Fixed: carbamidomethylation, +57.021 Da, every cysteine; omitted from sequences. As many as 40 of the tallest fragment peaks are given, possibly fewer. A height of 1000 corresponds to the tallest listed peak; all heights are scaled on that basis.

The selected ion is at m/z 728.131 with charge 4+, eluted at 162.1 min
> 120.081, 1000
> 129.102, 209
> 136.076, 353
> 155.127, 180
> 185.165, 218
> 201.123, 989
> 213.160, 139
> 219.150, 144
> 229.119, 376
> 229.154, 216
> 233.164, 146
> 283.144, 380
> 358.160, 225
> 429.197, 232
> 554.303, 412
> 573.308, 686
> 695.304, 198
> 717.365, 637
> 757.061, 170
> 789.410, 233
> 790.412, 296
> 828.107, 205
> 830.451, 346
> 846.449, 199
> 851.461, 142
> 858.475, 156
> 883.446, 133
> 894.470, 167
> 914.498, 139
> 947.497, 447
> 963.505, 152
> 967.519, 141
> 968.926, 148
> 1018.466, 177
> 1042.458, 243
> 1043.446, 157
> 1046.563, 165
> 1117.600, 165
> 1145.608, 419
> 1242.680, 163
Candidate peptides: {"DLEALVTDKSFIGQQFAVGSHVYSVAK": "90%"}
Mods: none
Elemental formula: C132H205N33O41
Theoretical neutral mass: 2908.4971 Da
Explained intensity: 48%
Bonds covered: 8 of 26
Neutral mass: 2908.495 Da
Stretches of unproven order: D1-L2, L5-V6, T7-I12, G13-F16, G19-K27
Labelled peaks:
> 120.081, 1000 "F immonium"
> 129.102, 209 "y1-18"
> 136.076, 353 "Y immonium"
> 155.127, 180 "unknown"
> 185.165, 218 "LV-28 internal"
> 201.123, 989 "a2"
> 213.160, 139 "LV internal"
> 219.150, 144 "unknown"
> 229.119, 376 "b2"
> 229.154, 216 "unknown"
> 233.164, 146 "unknown"
> 283.144, 380 "unknown"
> 358.160, 225 "b3"
> 429.197, 232 "b4"
> 554.303, 412 "unknown"
> 573.308, 686 "unknown"
> 695.304, 198 "unknown"
> 717.365, 637 "unknown"
> 757.061, 170 "y21(3+)"
> 789.410, 233 "y15(2+)"
> 790.412, 296 "unknown"
> 828.107, 205 "unknown"
> 830.451, 346 "unknown"
> 846.449, 199 "unknown"
> 851.461, 142 "y24(3+)"
> 858.475, 156 "unknown"
> 883.446, 133 "unknown"
> 894.470, 167 "y25(3+)"
> 914.498, 139 "unknown"
> 947.497, 447 "y9"
> 963.505, 152 "unknown"
> 967.519, 141 "b9-18"
> 968.926, 148 "unknown"
> 1018.466, 177 "unknown"
> 1042.458, 243 "unknown"
> 1043.446, 157 "unknown"
> 1046.563, 165 "y10"
> 1117.600, 165 "y11"
> 1145.608, 419 "unknown"
> 1242.680, 163 "unknown"

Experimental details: Taxon: Homo sapiens. Experimental condition: material: prostate tissue, FFPE radical prostatectomy; extract: whole cell protein extract, FASP digest; method: super-SILAC spike-in, SAX fractionation, Q Exactive. Protein digestion was performed with trypsin. The spectra were recorded with HCD fragmentation.